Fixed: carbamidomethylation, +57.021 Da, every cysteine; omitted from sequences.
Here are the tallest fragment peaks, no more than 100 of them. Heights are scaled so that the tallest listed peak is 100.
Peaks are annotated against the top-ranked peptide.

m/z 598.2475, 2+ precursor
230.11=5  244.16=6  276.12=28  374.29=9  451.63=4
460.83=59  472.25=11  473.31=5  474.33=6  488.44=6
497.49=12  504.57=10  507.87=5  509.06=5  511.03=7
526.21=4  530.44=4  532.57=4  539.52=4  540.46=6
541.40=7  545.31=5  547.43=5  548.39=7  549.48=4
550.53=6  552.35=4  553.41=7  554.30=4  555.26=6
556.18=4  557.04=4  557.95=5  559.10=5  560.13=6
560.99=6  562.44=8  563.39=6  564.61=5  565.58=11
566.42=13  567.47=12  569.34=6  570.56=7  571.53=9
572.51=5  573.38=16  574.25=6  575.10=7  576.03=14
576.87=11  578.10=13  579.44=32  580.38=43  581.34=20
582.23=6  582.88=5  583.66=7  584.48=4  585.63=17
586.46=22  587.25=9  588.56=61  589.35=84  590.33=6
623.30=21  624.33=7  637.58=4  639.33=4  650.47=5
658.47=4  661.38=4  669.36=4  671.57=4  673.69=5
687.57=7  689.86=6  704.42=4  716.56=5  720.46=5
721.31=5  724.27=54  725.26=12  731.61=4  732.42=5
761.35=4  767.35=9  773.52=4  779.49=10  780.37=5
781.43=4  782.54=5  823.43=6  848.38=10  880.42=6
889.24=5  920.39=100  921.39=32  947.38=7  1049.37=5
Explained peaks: 566.42: y4, 623.30: y5, 724.27: y6, 823.43: y7, 920.39: y8, 460.83: y8(2+), 276.12: b2, 472.25: b4, 573.38: b5, 1049.37: b9, 555.26: b5-H2O, 589.35: p-H2O(2+), 574.25: b5 iso1, 624.33: y5 iso1, 725.26: y6 iso1, 921.39: y8 iso1
Leading candidate: CDPVTGCVCK
Conf.: 99%
Alternative assignments: none
Modified residues: only the fixed ones | Chemical formula: C46H78N14O17S3 | Monoisotopic mass: 1194.4832 Da | Mass error: -2.3 ppm | Bond coverage: 6 of 9 | Observed mass: 1194.480 Da

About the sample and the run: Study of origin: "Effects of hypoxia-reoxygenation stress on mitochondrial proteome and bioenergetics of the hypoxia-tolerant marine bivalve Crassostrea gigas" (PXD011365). The sample analysed here came from Magallana gigas. Enzymatic digestion was performed using trypsin. Low-resolution MS/MS; allow 0.5 m/z on fragment masses.